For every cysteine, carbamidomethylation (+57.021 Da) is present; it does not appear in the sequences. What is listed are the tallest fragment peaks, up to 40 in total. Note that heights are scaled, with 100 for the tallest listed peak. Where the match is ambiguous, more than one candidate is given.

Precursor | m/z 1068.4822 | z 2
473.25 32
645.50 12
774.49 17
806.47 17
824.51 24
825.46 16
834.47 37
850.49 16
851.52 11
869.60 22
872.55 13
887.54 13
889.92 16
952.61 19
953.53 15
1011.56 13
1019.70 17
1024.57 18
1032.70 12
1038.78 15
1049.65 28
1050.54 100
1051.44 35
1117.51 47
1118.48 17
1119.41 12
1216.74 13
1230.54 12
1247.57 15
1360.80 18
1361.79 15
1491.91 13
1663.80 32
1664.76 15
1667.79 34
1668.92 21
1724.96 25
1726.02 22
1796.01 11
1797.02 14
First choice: NPEAGPPLLQNCAEGDPNDK 0.99
Modified residues: only the fixed ones | Theoretical neutral mass: 2134.9589 Da | Backbone bonds with an ion: 9 of 19 | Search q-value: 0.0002 | Species: Myxococcus xanthus | Precursor neutral mass: 2134.950 Da | Residues the ladder does not order: P2-E3, P6-L8, Q10-A13, G15-D16, P17-K20
Assigned peaks:
| m/z | ion |
|---|---|
| 473.25 | y4 |
| 774.49 | y7 |
| 1247.57 | y11 |
| 1360.80 | y12 |
| 1667.79 | y15 |
| 834.47 | y15++ |
| 1724.96 | y16 |
| 1796.01 | y17 |
| 1011.56 | y19++ |
| 1491.91 | b14 |
| 1663.80 | b16 |
| 1230.54 | y11-NH3 |
| 872.55 | b9-NH3 |
| 645.50 | y6 or b7-H2O |
| 1361.79 | y12 13C |
| 1664.76 | b16 13C |
| 1668.92 | y15 13C |
| 1726.02 | y16 13C |
| 1797.02 | y17 13C |

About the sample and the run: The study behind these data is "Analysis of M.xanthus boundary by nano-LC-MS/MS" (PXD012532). Sample: Myxococcus xanthus DK 1622. Sample conditions: strain: DK1622; material: colony cells from interaction zone; medium: CTT agar (1.5%); pairing: wild type with wild type (non-boundary); genotype: wild type. Digest: trypsin. Recorded with CID fragmentation (instrument: LTQ Orbitrap Velos). The fragment scans are low resolution (about ±0.5 m/z).